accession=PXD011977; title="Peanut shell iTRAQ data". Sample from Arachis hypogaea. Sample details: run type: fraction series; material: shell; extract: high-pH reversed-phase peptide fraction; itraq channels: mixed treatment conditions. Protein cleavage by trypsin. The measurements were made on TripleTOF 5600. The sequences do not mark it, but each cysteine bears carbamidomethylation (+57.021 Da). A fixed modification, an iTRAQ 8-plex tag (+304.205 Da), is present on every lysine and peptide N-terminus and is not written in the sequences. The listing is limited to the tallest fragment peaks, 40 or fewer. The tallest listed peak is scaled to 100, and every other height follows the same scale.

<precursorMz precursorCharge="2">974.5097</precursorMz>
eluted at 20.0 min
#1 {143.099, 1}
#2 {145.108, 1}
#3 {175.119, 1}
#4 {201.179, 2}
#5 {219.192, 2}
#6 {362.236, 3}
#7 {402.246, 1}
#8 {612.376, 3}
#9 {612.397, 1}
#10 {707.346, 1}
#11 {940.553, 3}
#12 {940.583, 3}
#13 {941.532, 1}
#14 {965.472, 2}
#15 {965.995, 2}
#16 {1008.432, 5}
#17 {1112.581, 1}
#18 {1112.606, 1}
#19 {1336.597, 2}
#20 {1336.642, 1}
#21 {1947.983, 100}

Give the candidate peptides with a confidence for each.
GSEEEGDITNPINLR
Conf.: 99%
Could also be: none

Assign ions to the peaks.
mz,ion
175.119,y(1)
362.236,b(1)
402.246,y(3)
612.376,y(5)
707.346,b(4)
940.553,y(8)
965.995,parent-NH3^2
1008.432,b(7)
1112.606,y(10)
1336.597,b(10)
1947.983,parent

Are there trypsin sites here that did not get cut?
Count: 0.